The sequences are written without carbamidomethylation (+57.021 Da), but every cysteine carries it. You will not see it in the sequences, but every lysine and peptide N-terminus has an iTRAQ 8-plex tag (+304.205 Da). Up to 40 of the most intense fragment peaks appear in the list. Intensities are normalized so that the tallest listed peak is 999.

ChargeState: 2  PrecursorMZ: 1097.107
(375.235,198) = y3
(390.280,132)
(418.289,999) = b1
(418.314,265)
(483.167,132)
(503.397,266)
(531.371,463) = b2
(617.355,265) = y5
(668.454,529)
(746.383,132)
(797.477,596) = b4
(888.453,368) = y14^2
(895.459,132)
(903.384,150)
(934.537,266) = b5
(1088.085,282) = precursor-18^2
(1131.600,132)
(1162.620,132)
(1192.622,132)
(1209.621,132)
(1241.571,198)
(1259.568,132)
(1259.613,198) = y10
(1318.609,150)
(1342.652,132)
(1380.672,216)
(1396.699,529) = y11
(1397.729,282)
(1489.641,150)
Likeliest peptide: ILHEHEQQQEIELSR [high]
Modifications: only the fixed ones
Elemental formula: C87[13C]7H153N28[15N]O31
Cleavages seen: 6 of 14
Protein's organism: Arachis hypogaea
Residues the ladder does not order: H3-E4, E6-E10, I11-E12, L13-R15

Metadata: The sample originates from Arachis hypogaea. Sample conditions: run type: fraction series; material: shell; extract: high-pH reversed-phase peptide fraction; itraq channels: mixed treatment conditions. Protein cleavage by trypsin. Instrument of acquisition: TripleTOF 5600.